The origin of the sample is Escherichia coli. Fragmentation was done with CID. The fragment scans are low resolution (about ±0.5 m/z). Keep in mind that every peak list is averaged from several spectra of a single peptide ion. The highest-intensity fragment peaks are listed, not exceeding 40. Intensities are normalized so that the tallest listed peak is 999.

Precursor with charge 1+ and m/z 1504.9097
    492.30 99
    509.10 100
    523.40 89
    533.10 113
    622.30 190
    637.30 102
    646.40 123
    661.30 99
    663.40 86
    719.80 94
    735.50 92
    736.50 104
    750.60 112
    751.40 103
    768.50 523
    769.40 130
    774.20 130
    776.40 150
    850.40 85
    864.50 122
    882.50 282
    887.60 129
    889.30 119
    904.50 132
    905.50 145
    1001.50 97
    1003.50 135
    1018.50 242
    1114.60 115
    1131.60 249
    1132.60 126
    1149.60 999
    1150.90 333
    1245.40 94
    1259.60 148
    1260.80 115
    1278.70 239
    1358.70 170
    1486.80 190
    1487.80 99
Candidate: IIEPAVNPALIGAVK
Confidence: 99%
Modified residues: none; Monoisotopic mass: 1503.9025 Da; Share of listed intensity explained: 51%
Assigned peaks:
1149.60 → y12+
768.50 → y8+
882.50 → y9+
1131.60 → b11+
1018.50 → b10+
1278.70 → y13+
1486.80 → precursor-H2O+
1358.70 → b14+
1259.60 → b13+
905.50 → b9+
769.40 → y8+ M+1
1132.60 → b11+ M+1